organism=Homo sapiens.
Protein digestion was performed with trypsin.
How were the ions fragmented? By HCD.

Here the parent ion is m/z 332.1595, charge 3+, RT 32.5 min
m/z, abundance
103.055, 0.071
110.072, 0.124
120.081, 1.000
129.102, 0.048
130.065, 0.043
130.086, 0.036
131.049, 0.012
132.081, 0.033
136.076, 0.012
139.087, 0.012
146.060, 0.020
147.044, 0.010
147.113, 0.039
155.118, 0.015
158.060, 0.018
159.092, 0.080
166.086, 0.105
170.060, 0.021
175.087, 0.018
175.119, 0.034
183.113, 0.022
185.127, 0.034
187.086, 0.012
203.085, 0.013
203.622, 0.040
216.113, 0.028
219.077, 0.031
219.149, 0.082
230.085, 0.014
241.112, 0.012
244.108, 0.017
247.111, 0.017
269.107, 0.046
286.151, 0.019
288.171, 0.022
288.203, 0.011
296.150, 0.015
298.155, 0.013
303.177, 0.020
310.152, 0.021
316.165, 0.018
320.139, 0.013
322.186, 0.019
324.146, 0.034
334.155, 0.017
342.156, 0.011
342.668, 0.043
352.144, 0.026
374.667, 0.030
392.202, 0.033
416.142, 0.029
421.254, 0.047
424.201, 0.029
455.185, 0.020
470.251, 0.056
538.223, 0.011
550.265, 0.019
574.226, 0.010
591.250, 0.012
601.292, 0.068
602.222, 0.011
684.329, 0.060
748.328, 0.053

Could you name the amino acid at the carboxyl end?
K = lysine.

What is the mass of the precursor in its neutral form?
Subtract 1.00728 from the m/z and multiply the result by 3: 993.457 Da.

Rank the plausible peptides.
FVM[Oxidation]MHWK, 95%

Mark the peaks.
m/z 120.081: immonium F
m/z 110.072: immonium H
m/z 219.149: a2
m/z 159.092: immonium W
m/z 601.292: y4
m/z 684.329: y5-CH4SO
m/z 470.251: y3
m/z 748.328: y5
m/z 129.102: y1-H2O
m/z 269.107: internal-MH
m/z 342.668: y5-CH4SO++
m/z 147.113: y1
m/z 130.086: y1-NH3
m/z 324.146: internal-HW
m/z 392.202: y6-CH4SO++
m/z 374.667: y5++
m/z 424.201: y6++
m/z 416.142: internal-M[Oxidation]MH
m/z 455.185: internal-MHW
m/z 316.165: y2-NH3
m/z 247.111: internal-VM[Oxidation]
m/z 296.150: internal-HW-CO
m/z 241.112: internal-MH-CO
m/z 602.222: internal-M[Oxidation]MHW